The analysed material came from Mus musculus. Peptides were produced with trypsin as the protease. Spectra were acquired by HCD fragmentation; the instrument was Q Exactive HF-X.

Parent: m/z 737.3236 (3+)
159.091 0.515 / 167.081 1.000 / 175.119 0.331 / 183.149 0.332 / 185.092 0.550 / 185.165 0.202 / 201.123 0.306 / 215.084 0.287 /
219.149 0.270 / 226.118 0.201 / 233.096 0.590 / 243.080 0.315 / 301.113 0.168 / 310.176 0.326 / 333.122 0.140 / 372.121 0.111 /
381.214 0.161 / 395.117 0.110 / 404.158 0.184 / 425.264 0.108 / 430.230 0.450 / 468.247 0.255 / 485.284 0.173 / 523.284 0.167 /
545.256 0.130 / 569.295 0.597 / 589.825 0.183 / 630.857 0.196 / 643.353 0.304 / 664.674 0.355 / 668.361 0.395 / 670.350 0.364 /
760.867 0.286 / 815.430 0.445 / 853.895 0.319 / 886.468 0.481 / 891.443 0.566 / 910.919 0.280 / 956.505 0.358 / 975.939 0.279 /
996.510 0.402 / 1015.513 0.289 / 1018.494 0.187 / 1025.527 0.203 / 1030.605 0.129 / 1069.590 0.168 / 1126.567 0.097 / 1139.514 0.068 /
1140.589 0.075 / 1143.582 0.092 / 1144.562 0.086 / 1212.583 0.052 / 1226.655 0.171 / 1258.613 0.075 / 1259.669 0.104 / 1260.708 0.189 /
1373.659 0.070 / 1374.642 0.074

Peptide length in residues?
19 residues long.

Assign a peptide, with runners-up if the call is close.
- EMENGEFDDKEAFVTSAYK, probability 99%

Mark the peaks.
233.096 = a2, 243.080 = b2-H2O, 301.113 = int(ENG), 310.176 = y2, 372.121 = b3-H2O, 381.214 = y3, 468.247 = y4, 569.295 = y5, 668.361 = y6, 760.867 = y13++, 815.430 = y7, 853.895 = y15++, 886.468 = y8, 910.919 = y16++, 1015.513 = y9, 1126.567 = y10-NH3, 1373.659 = y12

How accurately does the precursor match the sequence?
Calculated m/z: 737.3247; error: -1.4 ppm.

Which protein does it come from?
Nuclear speckle splicing regulatory protein 1 (Nsrp1, Q5NCR9), residues 130 to 148.

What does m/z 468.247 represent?
The signal at m/z 468.247 corresponds to y4, namely the last 4 residues (SAYK), charge 1+.

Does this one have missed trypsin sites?
No cut occurred after K10, so the count is 1.